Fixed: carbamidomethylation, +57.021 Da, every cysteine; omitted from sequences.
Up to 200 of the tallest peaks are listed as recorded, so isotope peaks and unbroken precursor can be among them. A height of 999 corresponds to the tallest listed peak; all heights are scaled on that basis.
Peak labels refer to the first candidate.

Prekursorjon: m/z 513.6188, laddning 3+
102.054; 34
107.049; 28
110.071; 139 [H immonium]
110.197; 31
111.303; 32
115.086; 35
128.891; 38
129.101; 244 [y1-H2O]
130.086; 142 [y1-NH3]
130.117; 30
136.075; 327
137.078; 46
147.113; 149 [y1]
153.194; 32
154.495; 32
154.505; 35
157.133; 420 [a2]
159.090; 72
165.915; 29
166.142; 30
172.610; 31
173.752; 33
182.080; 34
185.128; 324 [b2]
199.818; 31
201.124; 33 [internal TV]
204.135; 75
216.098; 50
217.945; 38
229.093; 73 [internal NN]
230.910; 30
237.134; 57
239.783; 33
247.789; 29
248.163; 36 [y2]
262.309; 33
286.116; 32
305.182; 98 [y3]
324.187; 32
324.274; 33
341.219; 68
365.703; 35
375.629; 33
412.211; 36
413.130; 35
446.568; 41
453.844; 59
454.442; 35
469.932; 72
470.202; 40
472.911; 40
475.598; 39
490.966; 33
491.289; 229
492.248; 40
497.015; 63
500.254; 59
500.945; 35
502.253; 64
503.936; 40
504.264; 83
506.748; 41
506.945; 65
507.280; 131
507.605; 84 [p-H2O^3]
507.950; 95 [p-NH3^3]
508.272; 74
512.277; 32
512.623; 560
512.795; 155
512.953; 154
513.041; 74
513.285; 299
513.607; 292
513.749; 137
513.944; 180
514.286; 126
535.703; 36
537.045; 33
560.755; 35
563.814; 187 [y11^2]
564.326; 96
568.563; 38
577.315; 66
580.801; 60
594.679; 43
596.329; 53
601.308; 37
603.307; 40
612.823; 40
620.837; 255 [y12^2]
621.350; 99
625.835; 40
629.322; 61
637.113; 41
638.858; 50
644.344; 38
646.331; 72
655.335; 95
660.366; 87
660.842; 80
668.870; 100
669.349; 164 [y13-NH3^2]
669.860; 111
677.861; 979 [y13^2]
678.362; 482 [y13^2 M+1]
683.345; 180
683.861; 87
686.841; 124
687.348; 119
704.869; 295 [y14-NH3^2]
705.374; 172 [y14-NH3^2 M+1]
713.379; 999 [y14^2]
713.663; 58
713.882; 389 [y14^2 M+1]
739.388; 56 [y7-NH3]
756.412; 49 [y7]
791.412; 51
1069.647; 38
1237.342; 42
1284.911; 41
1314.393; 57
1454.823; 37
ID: LANNGTVLRASHGTK 99%
Chemical formula: C64H111N23O21 | Calculated mass: 1537.8325 Da | From protein: 5'-nucleotidase domain-containing protein 1 (NT5DC1, Q5TFE4) | Species: Homo sapiens | Neutral mass: 1537.835 Da | Order not fixed by the main ion series: G5-L8, R9-H12

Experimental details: Sample source (organism): Homo sapiens. The sample was digested using trypsin. Spectra were acquired by HCD fragmentation.